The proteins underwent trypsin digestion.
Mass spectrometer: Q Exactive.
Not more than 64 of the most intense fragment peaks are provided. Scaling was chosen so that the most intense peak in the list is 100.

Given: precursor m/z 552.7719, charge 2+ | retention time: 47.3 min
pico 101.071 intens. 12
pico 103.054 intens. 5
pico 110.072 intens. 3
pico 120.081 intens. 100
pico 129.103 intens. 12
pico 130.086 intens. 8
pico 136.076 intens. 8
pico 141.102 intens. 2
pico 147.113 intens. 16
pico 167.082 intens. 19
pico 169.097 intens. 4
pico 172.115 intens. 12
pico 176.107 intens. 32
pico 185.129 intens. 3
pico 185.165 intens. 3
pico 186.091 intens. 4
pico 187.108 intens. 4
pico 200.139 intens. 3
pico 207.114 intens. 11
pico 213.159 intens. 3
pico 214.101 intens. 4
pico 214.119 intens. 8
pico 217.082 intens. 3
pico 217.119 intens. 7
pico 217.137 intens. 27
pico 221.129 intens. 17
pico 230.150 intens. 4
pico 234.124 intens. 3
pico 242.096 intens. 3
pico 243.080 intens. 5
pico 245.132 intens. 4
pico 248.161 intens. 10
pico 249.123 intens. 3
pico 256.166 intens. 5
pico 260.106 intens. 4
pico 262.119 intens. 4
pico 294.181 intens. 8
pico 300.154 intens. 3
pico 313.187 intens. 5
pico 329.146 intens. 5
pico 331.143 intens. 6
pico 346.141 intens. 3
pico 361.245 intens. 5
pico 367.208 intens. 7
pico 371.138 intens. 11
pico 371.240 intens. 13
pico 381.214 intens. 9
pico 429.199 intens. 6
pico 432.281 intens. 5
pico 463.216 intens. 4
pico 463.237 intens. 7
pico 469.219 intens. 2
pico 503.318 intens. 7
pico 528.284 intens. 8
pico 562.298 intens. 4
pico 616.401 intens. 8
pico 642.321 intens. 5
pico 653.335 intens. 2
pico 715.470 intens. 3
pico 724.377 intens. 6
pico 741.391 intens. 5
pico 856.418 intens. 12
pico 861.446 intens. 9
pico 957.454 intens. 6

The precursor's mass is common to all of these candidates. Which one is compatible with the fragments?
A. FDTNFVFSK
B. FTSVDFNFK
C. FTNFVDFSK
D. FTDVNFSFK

Candidate D.

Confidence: 99%
Peak assignments:
- imm F, 120.081
- y1-H2O, 129.103
- y1-NH3, 130.086
- y1, 147.113
- a2, 221.129
- b2, 249.123
- y2, 294.181
- int DVN, 329.146
- b3-H2O, 346.141
- y3, 381.214
- b4, 463.216
- y4, 528.284
- y5, 642.321
- y6, 741.391
- y7, 856.418
- y8, 957.454
Probable co-eluting peptide: QMQVLAALTK (2+, m/z 551.82): y2 248.161, b2 260.106, y3 361.245, y4 432.281, y5 503.318, y6 616.401, y7 715.470